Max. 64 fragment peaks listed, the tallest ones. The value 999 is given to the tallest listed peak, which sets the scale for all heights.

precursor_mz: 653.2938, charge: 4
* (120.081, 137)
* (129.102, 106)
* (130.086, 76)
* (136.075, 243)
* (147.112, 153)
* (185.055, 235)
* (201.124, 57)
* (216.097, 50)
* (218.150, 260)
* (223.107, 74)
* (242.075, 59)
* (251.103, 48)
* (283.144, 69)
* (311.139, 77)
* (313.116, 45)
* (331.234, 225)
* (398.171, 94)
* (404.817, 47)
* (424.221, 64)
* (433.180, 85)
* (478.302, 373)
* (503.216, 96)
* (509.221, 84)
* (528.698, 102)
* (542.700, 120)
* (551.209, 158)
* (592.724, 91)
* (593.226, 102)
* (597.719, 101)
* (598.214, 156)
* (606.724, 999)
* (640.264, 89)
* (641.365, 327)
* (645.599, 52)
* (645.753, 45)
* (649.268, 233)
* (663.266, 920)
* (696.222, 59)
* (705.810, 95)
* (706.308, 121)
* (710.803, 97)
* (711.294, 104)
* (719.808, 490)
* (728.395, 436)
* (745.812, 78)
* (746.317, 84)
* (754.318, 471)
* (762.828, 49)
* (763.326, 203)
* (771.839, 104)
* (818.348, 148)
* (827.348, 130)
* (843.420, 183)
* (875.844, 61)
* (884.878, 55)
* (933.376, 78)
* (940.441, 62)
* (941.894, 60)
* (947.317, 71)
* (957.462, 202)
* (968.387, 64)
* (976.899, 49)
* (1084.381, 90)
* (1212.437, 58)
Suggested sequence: SN(-nh3)GSDDHHNHQLLSQNDSYFLAK
Posterior probability: 0.65
Not ruled out: n/a
Peaks accounted for: [(120.081, "imm(F)"), (129.102, "y1-H2O"), (130.086, "y1-NH3"), (136.075, "imm(Y)"), (147.112, "y1"), (185.055, "b2"), (201.124, "y2-NH3"), (216.097, "SQ internal"), (218.150, "y2"), (223.107, "SY-CO internal"), (242.075, "b3"), (251.103, "SY internal"), (283.144, "YF-CO internal"), (311.139, "YF internal"), (331.234, "y3"), (398.171, "SYF internal"), (404.817, "b11^3"), (424.221, "YFL internal"), (478.302, "y4"), (509.221, "b14^3"), (542.700, "b10^2"), (597.719, "b11-H2O^2"), (598.214, "b11-NH3^2"), (606.724, "b11^2"), (641.365, "y5"), (663.266, "b12^2"), (696.222, "b7"), (710.803, "b13-H2O^2"), (711.294, "b13-NH3^2"), (719.808, "b13^2"), (728.395, "y6"), (754.318, "b14-H2O^2"), (763.326, "b14^2"), (818.348, "b15-H2O^2"), (827.348, "b15^2"), (843.420, "y7"), (933.376, "b17-NH3^2"), (940.441, "y8-NH3"), (941.894, "b17^2"), (947.317, "b9"), (957.462, "y8"), (976.899, "b18-NH3^2"), (1084.381, "b10"), (1212.437, "b11")]

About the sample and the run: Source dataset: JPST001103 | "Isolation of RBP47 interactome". Source organism: Arabidopsis thaliana. The digesting enzyme was trypsin. These spectra were measured on LTQ Orbitrap.